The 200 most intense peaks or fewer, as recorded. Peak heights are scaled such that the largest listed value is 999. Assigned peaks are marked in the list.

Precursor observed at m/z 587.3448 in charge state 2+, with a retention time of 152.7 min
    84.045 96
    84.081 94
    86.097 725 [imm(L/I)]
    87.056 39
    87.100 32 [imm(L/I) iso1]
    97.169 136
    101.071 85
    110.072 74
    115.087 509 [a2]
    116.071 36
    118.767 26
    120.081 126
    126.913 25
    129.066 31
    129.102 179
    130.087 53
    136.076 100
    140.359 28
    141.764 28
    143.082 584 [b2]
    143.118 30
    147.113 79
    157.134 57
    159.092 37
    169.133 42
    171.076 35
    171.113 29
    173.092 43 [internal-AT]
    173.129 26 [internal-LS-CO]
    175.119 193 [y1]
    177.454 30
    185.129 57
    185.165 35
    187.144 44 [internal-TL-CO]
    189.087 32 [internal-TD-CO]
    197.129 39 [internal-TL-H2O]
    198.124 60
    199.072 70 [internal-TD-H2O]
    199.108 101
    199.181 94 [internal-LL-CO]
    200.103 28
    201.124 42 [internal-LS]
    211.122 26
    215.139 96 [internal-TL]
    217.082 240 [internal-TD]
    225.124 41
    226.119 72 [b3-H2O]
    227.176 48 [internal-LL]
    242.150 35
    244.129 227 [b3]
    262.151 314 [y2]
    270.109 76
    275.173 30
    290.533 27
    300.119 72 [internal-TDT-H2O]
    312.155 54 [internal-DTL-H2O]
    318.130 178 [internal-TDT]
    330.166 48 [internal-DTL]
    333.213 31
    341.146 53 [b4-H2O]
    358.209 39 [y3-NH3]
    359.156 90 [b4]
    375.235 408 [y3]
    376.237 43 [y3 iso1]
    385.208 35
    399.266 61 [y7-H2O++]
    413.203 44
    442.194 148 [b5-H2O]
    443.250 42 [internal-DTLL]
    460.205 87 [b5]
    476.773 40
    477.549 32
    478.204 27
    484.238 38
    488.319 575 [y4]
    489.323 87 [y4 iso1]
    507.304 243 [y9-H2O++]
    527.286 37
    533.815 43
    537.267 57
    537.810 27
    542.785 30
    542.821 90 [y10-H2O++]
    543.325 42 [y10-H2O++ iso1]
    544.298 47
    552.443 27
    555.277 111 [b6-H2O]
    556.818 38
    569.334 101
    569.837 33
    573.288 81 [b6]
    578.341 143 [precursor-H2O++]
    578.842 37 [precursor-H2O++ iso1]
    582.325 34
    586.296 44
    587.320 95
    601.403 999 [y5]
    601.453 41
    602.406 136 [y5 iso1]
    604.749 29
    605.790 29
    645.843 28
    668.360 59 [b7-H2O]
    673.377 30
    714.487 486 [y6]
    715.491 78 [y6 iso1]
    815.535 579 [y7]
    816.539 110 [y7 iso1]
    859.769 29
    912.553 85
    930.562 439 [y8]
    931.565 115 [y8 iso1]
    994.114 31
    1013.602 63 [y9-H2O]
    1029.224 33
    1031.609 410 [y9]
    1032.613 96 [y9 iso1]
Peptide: AATDTLLLLSR 0.99
Modifications: none
Elemental formula: C51H92N14O17
Matched intensity: 75%
From protein: Ectopic P granules protein 5 homolog (Epg5, Q9VE34)
Position in protein: 1755-1765
Organism: Drosophila melanogaster
Observed mass: 1172.675 Da
Order not fixed by the main ion series: none

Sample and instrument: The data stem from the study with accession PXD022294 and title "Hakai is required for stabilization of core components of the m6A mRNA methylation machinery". Sample species: Drosophila melanogaster. Recorded for this sample: strain: S2R+; material: cells; genotype: control knockdown (lacZ dsRNA). Proteins were cut into peptides with trypsin. Instrument: Q Exactive Plus; fragmentation: HCD.